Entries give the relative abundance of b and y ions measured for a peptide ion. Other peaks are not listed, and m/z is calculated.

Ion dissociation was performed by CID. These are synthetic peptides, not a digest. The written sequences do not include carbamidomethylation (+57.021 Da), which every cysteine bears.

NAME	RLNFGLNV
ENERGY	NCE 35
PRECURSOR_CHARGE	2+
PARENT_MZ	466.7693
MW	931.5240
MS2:
232.13/549 y2,
270.19/50 b2,
345.21/100 y3,
351.21/350 b6 2+,
384.24/175 b3,
402.23/100 y4,
408.23/999 b7 2+,
531.30/175 b4,
549.30/125 y5,
588.33/175 b5,
663.35/50 y6,
701.41/974 b6,
815.45/549 b7

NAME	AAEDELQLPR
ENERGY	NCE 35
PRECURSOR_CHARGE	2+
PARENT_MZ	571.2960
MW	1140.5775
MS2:
175.12/80 y1,
272.17/979 y2,
378.22/10 y6 2+,
385.26/959 y3,
387.15/110 b4,
435.74/20 y7 2+,
500.26/390 y8 2+,
513.31/609 y4,
516.19/220 b5,
535.78/100 y9 2+,
626.40/360 y5,
629.28/320 b6,
755.44/160 y6,
757.34/509 b7,
870.47/999 y7,
967.47/50 b9,
999.51/90 y8

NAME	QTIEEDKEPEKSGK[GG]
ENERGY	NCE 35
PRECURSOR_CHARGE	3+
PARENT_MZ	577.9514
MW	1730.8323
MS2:
230.11/30 b2,
261.16/30 y1,
380.20/589 y6 2+,
405.21/40 y3,
444.72/10 y7 2+,
472.24/10 b4,
487.23/30 b8 2+,
508.77/140 y8 2+,
533.30/50 y4,
535.75/20 b9 2+,
566.29/999 y9 2+,
600.27/10 b10 2+,
630.81/180 y10 2+,
662.35/30 y5,
695.33/110 y11 2+,
707.84/20 b12 2+,
716.31/20 b6,
736.35/50 b13 2+,
751.87/310 y12 2+,
759.40/350 y6,
802.39/40 y13 2+,
844.40/10 b7,
888.44/20 y7,
973.45/20 b8

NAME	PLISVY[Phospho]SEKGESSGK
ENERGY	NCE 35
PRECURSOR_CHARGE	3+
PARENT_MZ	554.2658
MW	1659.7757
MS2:
211.14/200 b2,
291.17/20 y3,
324.23/70 b3,
346.68/30 y7 2+,
378.20/60 y4,
411.26/30 b4,
454.72/40 y9 2+,
507.24/20 y5,
510.33/90 b5,
564.26/100 y6,
576.23/130 y10 2+,
625.77/130 y11 2+,
642.30/20 b11 2+,
669.28/959 y12 2+,
685.82/10 b12 2+,
692.36/30 y7,
725.83/999 y13 2+,
753.36/20 b6,
757.84/20 b14 2+,
782.37/200 y14 2+,
821.40/10 y8,
908.43/20 y9,
969.43/30 b8,
1151.46/20 y10

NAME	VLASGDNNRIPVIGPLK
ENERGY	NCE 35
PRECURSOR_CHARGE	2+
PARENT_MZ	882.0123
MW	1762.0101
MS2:
260.20/10 y2,
284.20/10 b3,
357.25/170 y3,
371.23/20 b4,
414.27/490 y4,
428.25/10 b5,
464.24/20 b9 2+,
520.78/40 b10 2+,
527.36/400 y5,
543.28/60 b6,
553.86/30 y10 2+,
569.30/60 b11 2+,
610.88/350 y11 2+,
618.84/100 b12 2+,
626.42/40 y6,
657.32/20 b7,
668.39/40 y12 2+,
675.38/20 b13 2+,
696.90/110 y13 2+,
703.89/30 b14 2+,
723.48/729 y7,
740.42/270 y14 2+,
752.42/210 b15 2+,
771.36/30 b8,
775.94/500 y15 2+,
808.96/150 b16 2+,
832.48/200 y16 2+,
836.56/220 y8,
927.46/290 b9,
992.66/70 y9,
1040.55/659 b10,
1106.70/90 y10,
1137.60/70 b11,
1220.75/240 y11,
1236.67/719 b12,
1335.77/40 y12,
1349.75/999 b13,
1392.80/50 y13,
1406.78/430 b14,
1479.83/50 y14,
1503.83/10 b15,
1550.86/60 y15,
1616.91/80 b16

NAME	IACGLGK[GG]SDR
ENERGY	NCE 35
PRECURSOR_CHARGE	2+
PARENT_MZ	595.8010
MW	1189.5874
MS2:
175.12/20 y1,
185.13/20 b2,
290.15/30 y2,
345.16/110 b3,
377.18/190 y3,
402.18/100 b4,
503.74/999 y8 2+,
515.26/140 b5,
539.26/579 y9 2+,
572.29/30 b6,
619.32/100 y4,
676.34/659 y5,
789.42/110 y6,
814.42/120 b7,
846.44/360 y7,
901.46/30 b8,
1006.47/150 y8,
1016.48/40 b9,
1077.51/20 y9

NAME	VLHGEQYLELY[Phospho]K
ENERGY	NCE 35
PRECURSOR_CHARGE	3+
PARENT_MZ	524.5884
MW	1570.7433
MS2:
204.12/20 b4 2+,
213.16/20 b2,
252.12/10 y3 2+,
268.64/10 b5 2+,
316.64/40 y4 2+,
332.67/50 b6 2+,
350.22/70 b3,
373.18/310 y5 2+,
390.14/190 y2,
407.24/40 b4,
414.21/350 b7 2+,
454.71/140 y6 2+,
470.75/999 b8 2+,
503.23/919 y3,
518.74/120 y7 2+,
535.27/130 b9 2+,
536.28/40 b5,
583.26/40 y8 2+,
591.81/120 b10 2+,
632.27/809 y4,
664.34/180 b6,
680.30/40 y10 2+,
713.33/90 b11 2+,
736.84/20 y11 2+,
745.35/300 y5,
827.40/370 b7,
908.42/50 y6,
940.49/80 b8,
1069.53/20 b9

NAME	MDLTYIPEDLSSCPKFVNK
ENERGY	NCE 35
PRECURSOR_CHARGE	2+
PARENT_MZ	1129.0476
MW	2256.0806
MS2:
360.16/30 b3,
507.29/20 y4,
624.27/40 b5,
732.44/40 y6,
737.35/60 b6,
760.87/60 y13 2+,
817.42/20 y14 2+,
892.47/30 y7,
898.95/10 y15 2+,
949.44/20 b16 2+,
963.45/10 b8,
979.50/30 y8,
1006.01/120 y17 2+,
1055.99/20 b18 2+,
1066.54/70 y9,
1078.48/30 b9,
1179.62/80 y10,
1278.59/10 b11,
1294.65/40 y11,
1423.69/20 y12,
1520.74/999 y13,
1525.65/10 b13,
1633.83/100 y14,
1796.89/20 y15,
1897.87/20 b16,
1996.94/30 b17

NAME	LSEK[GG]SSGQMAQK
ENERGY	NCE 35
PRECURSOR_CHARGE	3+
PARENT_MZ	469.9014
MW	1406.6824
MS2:
147.11/90 y1,
201.12/230 b2,
239.13/40 y4 2+,
275.17/70 y2,
286.66/50 b4 2+,
303.16/120 y5 2+,
330.17/110 b3,
331.67/170 y6 2+,
346.21/220 y3,
373.69/160 b6 2+,
375.18/150 y7 2+,
402.20/140 b7 2+,
418.70/340 y8 2+,
477.25/260 y4,
531.75/240 b9 2+,
539.77/430 y9 2+,
567.27/260 b10 2+,
572.30/260 b4,
604.29/879 y10 2+,
605.31/450 y5,
631.30/270 b11 2+,
647.81/999 y11 2+,
659.34/140 b5,
662.33/250 y6,
746.37/70 b6,
749.36/40 y7,
803.39/30 b7,
836.39/30 y8,
931.45/30 b8

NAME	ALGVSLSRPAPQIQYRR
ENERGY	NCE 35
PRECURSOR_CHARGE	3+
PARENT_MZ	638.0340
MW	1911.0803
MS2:
185.13/30 b2,
242.15/130 b3,
311.67/20 y4 2+,
331.22/10 y2,
341.22/30 b4,
368.22/30 y5 2+,
428.25/20 b5,
441.26/10 b9 2+,
476.78/20 b10 2+,
480.77/80 y7 2+,
494.28/50 y3,
516.29/30 y8 2+,
525.31/40 b11 2+,
541.33/30 b6,
564.82/270 y9 2+,
589.34/50 b12 2+,
622.34/140 y4,
628.37/230 b7,
686.38/190 y11 2+,
709.91/50 b14 2+,
735.43/80 y5,
742.93/180 y12 2+,
784.47/100 b8,
786.44/999 y13 2+,
791.44/20 b15 2+,
835.98/140 y14 2+,
863.48/30 y6,
864.49/939 y15 2+,
869.49/380 b16 2+,
881.52/10 b9,
921.03/20 y16 2+,
952.56/50 b10,
960.54/20 y7,
1128.63/20 y9,
1177.67/20 b12